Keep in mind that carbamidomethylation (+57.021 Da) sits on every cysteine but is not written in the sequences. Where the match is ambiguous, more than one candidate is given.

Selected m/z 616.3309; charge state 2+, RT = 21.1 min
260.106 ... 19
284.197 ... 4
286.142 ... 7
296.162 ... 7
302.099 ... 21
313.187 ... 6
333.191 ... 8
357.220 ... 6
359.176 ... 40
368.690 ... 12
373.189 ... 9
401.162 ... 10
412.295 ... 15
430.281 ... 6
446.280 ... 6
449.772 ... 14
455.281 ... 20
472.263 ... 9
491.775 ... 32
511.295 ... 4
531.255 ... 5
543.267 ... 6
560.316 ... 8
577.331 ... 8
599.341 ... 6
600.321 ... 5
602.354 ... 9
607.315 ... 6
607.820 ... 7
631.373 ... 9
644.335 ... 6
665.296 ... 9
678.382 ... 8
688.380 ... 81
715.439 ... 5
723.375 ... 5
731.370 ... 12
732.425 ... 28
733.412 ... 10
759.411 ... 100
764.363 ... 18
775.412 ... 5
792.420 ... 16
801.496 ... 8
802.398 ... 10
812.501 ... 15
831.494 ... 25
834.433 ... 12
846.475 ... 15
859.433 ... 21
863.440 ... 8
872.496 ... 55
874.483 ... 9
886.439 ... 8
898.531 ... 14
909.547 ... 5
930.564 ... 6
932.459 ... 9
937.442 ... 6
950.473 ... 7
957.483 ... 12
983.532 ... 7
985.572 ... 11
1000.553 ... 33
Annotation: 631.373 y7, 732.425 y8, 831.494 y9, 930.564 y10, 302.099 b3, 401.162 b4, 412.295 y4-H2O, 607.820 p-NH3^2
Proposed sequence: GDEVVTSGGILGK - 85%
Error: +1.4 ppm | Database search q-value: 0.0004 | Taxon: Myxococcus xanthus | Neutral mass: 1230.647 Da
Looks chimeric with: VMQLAAGNLSAR [z=2] - 359.176 b3, 560.316 y5, 759.411 y8, 872.496 y9, 1000.553 y10

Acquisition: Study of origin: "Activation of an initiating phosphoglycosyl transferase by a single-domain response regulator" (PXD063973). The sample was sourced from Myxococcus xanthus DK 1622. Experimental condition: strain: DK1622 background; material: cells. The peptides result from digestion with trypsin. The measurements used Orbitrap Exploris 480 as the mass spectrometer and HCD for fragmentation.